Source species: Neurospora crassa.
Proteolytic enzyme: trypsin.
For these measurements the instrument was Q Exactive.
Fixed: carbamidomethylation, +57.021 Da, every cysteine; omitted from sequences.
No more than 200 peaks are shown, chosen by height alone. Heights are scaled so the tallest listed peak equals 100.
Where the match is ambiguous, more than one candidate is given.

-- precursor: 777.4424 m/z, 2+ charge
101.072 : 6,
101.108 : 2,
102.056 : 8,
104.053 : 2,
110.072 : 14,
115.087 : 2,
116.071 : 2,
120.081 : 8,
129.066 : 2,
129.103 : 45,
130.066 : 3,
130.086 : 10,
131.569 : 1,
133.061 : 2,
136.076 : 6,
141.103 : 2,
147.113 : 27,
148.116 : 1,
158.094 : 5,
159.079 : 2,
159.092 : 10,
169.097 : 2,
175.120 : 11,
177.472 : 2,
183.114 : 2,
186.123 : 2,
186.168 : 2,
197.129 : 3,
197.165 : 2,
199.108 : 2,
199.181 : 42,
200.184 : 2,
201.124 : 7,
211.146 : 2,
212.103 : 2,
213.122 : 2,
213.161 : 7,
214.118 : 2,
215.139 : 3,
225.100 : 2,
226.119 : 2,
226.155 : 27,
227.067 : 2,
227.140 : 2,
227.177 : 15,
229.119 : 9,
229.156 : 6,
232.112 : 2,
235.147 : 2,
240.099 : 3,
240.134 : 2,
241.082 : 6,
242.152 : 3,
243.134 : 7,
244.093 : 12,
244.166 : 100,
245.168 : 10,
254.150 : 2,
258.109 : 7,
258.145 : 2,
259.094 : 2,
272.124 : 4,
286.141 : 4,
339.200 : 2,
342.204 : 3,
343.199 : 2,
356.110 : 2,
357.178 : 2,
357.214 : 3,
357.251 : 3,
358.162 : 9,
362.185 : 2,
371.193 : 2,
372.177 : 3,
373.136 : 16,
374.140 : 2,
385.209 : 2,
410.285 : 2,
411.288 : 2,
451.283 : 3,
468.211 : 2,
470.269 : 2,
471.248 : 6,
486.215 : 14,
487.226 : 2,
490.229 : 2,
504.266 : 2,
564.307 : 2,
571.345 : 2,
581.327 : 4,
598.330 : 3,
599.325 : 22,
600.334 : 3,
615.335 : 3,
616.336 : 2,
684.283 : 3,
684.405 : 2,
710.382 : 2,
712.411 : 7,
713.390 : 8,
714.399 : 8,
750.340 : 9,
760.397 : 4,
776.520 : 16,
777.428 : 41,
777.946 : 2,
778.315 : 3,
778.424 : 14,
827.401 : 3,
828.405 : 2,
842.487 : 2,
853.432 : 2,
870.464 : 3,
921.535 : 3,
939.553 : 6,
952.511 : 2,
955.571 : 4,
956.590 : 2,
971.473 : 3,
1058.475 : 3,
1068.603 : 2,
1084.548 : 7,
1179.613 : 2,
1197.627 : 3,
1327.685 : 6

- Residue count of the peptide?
  The peptide is 13 residues long.

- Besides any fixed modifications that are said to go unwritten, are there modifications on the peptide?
  Modifications to report: none.

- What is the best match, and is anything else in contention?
  - IIDQEIKVEEIPK	high, 99%

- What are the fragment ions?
  244.17 y2 | 129.10 y1-18 | 199.18 a2 | 226.16 y2-18 | 147.11 y1 | 599.33 b10^2+ | 373.14 int DQE | 227.18 b2 | 130.09 y1-17 | 245.17 y2 13C | 358.16 int VEE | 102.06 Imm-E | 939.55 b8 | 101.07 Imm-Q | 471.25 int VEEI | 1327.69 y11 | 955.57 y8 | 372.18 int EEI | 342.20 b3 | 1197.63 b10 | 357.25 y3 | 357.21 int KVE | 921.54 b8-18 | 598.33 y10-17^2+ | 615.34 y5 | 842.49 y7 | 200.18 a2 13C | 1179.61 b10-18 | 1068.60 b9 | 357.18 int IDQ | 374.14 int DQE 13C | 101.11 Imm-K | 470.27 b4 | 227.14 y2-17 | 371.19 int QEI | 148.12 y1 13C